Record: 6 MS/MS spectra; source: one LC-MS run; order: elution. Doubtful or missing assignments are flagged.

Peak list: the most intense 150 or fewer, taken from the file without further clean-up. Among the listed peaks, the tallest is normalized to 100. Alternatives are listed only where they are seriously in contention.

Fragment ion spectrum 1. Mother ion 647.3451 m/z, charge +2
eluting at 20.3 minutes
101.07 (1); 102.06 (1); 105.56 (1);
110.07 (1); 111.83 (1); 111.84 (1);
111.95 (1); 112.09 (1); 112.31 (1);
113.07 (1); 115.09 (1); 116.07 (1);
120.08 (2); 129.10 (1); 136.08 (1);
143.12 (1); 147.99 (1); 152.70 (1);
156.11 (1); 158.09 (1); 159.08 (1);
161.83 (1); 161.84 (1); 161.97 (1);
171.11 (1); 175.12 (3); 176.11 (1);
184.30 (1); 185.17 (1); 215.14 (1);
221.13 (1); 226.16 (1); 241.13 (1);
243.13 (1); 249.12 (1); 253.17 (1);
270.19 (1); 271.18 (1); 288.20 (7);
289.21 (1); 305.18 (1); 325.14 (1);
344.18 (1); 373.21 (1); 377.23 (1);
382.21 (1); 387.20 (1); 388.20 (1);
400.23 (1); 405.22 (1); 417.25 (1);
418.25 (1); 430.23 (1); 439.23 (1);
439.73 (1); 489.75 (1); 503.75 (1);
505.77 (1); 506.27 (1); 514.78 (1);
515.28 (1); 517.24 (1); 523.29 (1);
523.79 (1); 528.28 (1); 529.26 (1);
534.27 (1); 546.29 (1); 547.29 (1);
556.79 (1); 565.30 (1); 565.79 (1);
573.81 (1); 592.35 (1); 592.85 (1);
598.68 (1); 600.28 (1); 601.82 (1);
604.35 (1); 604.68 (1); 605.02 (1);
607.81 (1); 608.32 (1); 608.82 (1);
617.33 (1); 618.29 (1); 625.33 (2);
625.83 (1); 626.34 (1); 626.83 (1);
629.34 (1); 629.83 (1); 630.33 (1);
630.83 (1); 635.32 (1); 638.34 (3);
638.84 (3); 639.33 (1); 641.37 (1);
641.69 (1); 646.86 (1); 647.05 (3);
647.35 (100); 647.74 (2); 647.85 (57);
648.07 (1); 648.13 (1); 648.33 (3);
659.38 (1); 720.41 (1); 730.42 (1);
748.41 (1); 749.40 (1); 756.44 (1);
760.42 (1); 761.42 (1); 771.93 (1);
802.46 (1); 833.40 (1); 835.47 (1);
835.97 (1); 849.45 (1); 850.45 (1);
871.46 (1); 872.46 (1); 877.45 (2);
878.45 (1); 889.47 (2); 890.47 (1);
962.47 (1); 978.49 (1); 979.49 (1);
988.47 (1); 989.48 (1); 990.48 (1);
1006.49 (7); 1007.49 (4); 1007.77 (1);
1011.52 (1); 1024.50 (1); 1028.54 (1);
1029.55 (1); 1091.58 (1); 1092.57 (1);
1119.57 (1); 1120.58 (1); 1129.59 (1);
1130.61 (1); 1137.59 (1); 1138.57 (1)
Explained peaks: no ion series assigned
Peptide call: unassigned

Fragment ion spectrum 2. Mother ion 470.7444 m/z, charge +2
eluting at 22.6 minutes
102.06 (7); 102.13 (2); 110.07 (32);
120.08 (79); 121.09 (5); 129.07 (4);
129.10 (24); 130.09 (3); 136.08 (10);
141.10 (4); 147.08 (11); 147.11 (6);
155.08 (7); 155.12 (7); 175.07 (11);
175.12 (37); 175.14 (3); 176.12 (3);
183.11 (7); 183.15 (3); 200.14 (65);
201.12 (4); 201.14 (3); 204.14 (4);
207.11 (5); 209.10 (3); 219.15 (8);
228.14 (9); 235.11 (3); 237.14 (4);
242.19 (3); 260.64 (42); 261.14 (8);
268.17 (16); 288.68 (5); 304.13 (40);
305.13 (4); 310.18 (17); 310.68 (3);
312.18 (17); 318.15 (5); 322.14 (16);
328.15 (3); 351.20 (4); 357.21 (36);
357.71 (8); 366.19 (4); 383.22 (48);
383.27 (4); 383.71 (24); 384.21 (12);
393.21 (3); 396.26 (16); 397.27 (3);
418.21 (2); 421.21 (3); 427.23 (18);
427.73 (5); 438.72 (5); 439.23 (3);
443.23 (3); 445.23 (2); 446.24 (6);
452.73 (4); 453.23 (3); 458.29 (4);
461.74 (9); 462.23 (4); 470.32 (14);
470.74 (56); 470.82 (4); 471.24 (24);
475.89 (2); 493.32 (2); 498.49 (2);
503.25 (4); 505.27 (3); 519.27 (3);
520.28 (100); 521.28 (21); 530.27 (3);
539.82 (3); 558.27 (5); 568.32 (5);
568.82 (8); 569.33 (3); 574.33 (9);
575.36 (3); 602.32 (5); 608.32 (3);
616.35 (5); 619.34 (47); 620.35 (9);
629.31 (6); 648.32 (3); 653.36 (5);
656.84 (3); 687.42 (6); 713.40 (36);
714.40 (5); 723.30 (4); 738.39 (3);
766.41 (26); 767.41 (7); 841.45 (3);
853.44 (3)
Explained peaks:
175.12	y1+ +R
312.18	y2+ +H
383.22	y3+ +A
520.28	y4+ +H
260.64	y4++
619.34	y5+ +V
310.18	y5++
766.41	y6+ +F
383.71	y6++
853.44	y7+ +S
427.23	y7++
175.07	b2+ +SS
322.14	b3+ +F
421.21	b4+ +V
558.27	b5+ +H
629.31	b6+ +A
366.19	y3-NH3+
503.25	y4-NH3+
602.32	y5-NH3+
304.13	b3-H2O+
147.08	a2+
393.21	a4+
530.27	a5+
461.74	parent-H2O++
470.74	parent++
207.11	int SF-CO
209.10	int HA
235.11	int SF
237.14	int VH
445.23	int VHAH
110.07	imm. H
120.08	imm. F
121.09	imm. F M+1
176.12	y1+ M+1
261.14	y4++ M+1
305.13	b3-H2O+ M+1
310.68	y5++ M+1
384.21	y6++ M+1
427.73	y7++ M+1
462.23	parent-H2O++ M+1
471.24	parent++ M+1
521.28	y4+ M+1
620.35	y5+ M+1
767.41	y6+ M+1
Peptide call: SSFVHAHR [confident, 99%]
Modified residues: none | Precursor error: +7.2 ppm | Explained intensity: 64% | Source protein: Iron-sulfur cluster-binding protein (SAMN02745219_00336, A0A1M6B7J8) | Residues: 584-591 | Order not shown by the fragments: none

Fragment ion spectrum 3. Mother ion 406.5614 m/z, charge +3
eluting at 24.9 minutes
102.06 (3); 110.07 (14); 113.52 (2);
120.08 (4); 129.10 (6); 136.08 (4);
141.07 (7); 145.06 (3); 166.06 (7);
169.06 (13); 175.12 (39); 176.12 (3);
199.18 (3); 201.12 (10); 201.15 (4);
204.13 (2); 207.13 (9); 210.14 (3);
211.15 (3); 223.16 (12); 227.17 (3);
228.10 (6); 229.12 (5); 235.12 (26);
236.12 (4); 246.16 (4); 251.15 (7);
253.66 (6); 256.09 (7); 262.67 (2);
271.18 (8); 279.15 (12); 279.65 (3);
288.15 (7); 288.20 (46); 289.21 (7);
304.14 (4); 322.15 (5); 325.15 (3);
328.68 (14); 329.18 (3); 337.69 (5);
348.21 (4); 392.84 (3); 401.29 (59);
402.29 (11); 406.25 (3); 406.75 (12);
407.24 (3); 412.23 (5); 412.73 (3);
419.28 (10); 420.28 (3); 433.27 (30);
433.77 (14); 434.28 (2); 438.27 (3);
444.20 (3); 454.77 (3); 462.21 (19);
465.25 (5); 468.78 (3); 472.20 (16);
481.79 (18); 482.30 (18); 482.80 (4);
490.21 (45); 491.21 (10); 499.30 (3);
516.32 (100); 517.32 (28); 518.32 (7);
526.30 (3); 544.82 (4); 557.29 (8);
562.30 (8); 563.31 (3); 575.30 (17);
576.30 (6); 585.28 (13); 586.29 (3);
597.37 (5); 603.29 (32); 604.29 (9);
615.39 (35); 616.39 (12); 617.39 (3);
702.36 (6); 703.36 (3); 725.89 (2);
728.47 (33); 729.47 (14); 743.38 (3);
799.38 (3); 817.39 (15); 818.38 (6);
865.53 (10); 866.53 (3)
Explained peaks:
175.12	y1+ +R
288.20	y2+ +I
401.29	y3+ +L
201.15	y3++
516.32	y4+ +D
615.39	y5+ +V
728.47	y6+ +I
865.53	y7+ +H
433.27	y7++
481.79	y8++ +P
256.09	b3+ +EGS[Dehydrated]
490.21	b5+ +PH
603.29	b6+ +I
702.36	b7+ +V
817.39	b8+ +D
271.18	y2-NH3+
169.06	b2-H2O+
472.20	b5-H2O+
585.28	b6-H2O+
799.38	b8-H2O+
102.06	a1+
228.10	a3+
462.21	a5+
575.30	a6+
199.18	int LI-CO
201.12	int DL-CO
207.13	int PH-CO
223.16	int HI-CO
227.17	int LI
229.12	int DL
235.12	int PH
251.15	int HI
304.14	int S[Dehydrated]PH
348.21	int PHI
465.25	int HIVD
562.30	int PHIVD
110.07	imm. H
176.12	y1+ M+1
236.12	int PH M+1
289.21	y2+ M+1
402.29	y3+ M+1
433.77	y7++ M+1
482.30	y8++ M+1
482.80	y8++ M+2
491.21	b5+ M+1
517.32	y4+ M+1
518.32	y4+ M+2
576.30	a6+ M+1
586.29	b6-H2O+ M+1
604.29	b6+ M+1
616.39	y5+ M+1
617.39	y5+ M+2
729.47	y6+ M+1
818.38	b8+ M+1
866.53	y7+ M+1
Peptide call: EGS[Dehydrated]PHIVDLIR [leaning, 70%]; E[Dehydrated]GSPHIVDLIR [doubtful, 15%]
Too few site-determining ions to place the modification firmly.
Source protein: Carbamoyl phosphate synthase large chain (carB, A0A1M6BTE4) | Residues: 990-1000

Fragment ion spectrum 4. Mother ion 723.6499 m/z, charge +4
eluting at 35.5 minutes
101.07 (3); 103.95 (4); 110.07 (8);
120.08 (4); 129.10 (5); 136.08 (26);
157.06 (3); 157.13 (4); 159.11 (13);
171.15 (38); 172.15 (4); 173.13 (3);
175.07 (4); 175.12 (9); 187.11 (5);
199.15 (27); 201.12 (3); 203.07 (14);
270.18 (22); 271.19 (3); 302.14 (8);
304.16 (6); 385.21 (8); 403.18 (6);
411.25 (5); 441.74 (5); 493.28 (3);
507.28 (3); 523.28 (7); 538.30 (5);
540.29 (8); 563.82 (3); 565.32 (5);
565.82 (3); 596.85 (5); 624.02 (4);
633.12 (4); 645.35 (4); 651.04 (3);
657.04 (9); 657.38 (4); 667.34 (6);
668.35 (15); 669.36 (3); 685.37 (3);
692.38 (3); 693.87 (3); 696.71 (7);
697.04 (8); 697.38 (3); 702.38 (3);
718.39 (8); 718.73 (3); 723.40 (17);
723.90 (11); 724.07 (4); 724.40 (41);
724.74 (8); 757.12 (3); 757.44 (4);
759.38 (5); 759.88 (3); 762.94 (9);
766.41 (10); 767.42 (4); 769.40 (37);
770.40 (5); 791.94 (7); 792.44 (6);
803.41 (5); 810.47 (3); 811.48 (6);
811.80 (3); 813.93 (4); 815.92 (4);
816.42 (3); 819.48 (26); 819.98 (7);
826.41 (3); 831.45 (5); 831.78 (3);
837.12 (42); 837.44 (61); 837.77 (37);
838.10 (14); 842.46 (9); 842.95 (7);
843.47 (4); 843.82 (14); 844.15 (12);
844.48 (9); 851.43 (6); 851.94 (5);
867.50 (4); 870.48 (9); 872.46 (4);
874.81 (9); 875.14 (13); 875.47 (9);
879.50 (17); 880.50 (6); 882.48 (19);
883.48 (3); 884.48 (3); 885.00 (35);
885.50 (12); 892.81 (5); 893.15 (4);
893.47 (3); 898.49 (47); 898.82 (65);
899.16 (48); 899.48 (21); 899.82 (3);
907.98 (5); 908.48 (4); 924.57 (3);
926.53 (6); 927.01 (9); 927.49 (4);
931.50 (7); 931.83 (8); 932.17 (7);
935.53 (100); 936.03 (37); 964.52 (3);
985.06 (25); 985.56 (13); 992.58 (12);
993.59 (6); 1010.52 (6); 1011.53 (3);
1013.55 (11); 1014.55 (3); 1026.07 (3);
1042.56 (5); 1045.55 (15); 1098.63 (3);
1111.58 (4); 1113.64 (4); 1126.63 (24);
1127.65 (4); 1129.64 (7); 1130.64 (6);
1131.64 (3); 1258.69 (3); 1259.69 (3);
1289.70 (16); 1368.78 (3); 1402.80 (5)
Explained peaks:
538.30	y4+
667.34	y5+ +E
766.41	y6+ +V
879.50	y7+ +I
992.58	y8+ +L
1129.64	y9+ +H
565.32	y9++
1258.69	y10+ +E
693.87	y11++ +Q
791.94	y13++ +PV
842.46	y14++ +T
837.12	y21+++
874.81	y22+++ +L
898.49	y23+++ +A
931.50	y24+++ +V
199.15	b2+ +VV
270.18	b3+ +A
129.10	y1-H2O+
685.37	y11-NH3++
171.15	a2+
493.28	int EHLI
101.07	imm. Q
110.07	imm. H
136.08	imm. Y
172.15	a2+ M+1
271.19	b3+ M+1
767.42	y6+ M+1
792.44	y13++ M+1
837.44	y21+++ M+1
837.77	y21+++ M+2
838.10	y21+++ M+3
875.14	y22+++ M+1
875.47	y22+++ M+2
880.50	y7+ M+1
898.82	y23+++ M+1
899.16	y23+++ M+2
931.83	y24+++ M+1
932.17	y24+++ M+2
993.59	y8+ M+1
1130.64	y9+ M+1
1259.69	y10+ M+1
Peptide call: VVALPTRDQIDTPVQEHLIVELYS[Formyl]K [leaning, 80%]

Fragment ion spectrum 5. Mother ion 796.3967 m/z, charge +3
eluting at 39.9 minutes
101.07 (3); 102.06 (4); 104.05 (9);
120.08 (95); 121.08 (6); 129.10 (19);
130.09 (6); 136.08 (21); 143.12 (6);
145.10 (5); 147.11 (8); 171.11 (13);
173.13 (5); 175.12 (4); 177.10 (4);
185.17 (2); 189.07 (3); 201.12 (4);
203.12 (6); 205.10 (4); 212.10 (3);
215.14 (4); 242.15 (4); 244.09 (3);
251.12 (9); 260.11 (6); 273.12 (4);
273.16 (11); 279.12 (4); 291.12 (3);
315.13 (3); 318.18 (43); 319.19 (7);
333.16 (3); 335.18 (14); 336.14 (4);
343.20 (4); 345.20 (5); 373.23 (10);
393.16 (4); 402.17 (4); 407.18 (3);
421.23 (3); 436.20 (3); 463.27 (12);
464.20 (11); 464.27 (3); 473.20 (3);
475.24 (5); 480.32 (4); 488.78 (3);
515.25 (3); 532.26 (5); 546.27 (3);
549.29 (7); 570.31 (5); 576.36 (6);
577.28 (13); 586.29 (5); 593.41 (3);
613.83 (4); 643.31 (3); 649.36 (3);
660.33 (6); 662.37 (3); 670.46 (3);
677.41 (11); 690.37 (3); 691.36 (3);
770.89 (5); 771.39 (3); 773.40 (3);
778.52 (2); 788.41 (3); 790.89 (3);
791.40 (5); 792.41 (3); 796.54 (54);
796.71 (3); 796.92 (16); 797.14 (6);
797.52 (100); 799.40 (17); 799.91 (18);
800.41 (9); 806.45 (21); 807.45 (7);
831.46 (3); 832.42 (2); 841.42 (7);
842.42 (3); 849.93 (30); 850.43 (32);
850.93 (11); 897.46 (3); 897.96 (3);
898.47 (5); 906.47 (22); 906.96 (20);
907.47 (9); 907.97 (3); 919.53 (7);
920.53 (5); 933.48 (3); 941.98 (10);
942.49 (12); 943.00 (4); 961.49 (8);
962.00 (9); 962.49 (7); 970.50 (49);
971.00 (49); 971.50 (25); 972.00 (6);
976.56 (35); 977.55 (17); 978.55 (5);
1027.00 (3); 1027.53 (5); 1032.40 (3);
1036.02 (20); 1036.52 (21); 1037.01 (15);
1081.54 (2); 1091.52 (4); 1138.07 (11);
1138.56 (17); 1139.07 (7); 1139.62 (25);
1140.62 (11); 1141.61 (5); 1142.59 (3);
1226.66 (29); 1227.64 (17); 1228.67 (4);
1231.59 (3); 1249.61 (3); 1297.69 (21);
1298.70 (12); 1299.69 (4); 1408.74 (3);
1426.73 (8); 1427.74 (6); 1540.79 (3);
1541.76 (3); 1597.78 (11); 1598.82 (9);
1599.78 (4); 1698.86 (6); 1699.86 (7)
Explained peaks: no ion series assigned
Peptide call: unassigned

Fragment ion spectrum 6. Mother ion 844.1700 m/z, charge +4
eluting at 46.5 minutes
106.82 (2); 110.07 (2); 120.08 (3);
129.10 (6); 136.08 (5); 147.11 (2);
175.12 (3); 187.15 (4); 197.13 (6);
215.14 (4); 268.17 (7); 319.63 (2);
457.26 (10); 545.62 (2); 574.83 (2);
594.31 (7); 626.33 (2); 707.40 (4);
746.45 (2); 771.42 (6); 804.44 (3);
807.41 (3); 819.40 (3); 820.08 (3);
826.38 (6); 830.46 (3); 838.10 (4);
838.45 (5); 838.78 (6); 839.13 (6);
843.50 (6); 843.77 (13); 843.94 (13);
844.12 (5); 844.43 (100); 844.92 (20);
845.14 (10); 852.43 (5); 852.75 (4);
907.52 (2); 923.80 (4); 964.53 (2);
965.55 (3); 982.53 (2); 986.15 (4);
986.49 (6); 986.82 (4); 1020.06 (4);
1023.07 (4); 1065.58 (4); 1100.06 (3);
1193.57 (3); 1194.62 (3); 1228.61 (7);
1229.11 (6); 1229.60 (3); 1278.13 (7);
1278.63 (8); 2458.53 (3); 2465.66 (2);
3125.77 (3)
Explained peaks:
175.12	y1+ +R
457.26	y4+ +PAN
594.31	y5+ +H
707.40	y6+ +L
907.52	y8+ +SI
964.53	y9+ +G
1065.58	y10+ +T
1194.62	y11+ +E
626.33	y12++ +G
1100.06	y20++
1228.61	y22++ +AW
819.40	y22+++
1278.13	y23++ +V
852.43	y23+++
986.15	y27+++
215.14	b2+ +LT
197.13	b2-H2O+
268.17	b3-H2O+
187.15	a2+
110.07	imm. H
852.75	y23+++ M+1
986.49	y27+++ M+1
986.82	y27+++ M+2
1229.11	y22++ M+1
1278.63	y23++ M+1
Peptide call: LTAMGMNVVAWETREMMGLGETGSILHPANR as its M+1 isotope [fairly confident, 90%]
Modified residues: none | Explained intensity: 30% | Source protein: ATP synthase (SAMN02745219_02099, A0A1M6HU19) | Residues: 62-92 | Order not shown by the fragments: L1-T2, A3-M4, G5-V8, A10-W11, E12-L19, S24-I25, P28-N30

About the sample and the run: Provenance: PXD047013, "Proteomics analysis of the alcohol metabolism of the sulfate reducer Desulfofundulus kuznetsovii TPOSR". Taxonomy: Desulfofundulus sp. TPOSR. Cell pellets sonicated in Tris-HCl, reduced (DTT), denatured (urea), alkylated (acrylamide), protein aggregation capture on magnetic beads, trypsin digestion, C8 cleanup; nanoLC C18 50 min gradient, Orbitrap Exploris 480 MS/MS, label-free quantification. Conditions of this sample: strain: TPOSR (DSM 110707); genome: GCF_011393055.1; material: cells; treatment: lactate (20 mM) as electron donor; time: mid-exponential phase. Protease used: trypsin. Instrument and fragmentation method: Orbitrap Exploris 480, HCD.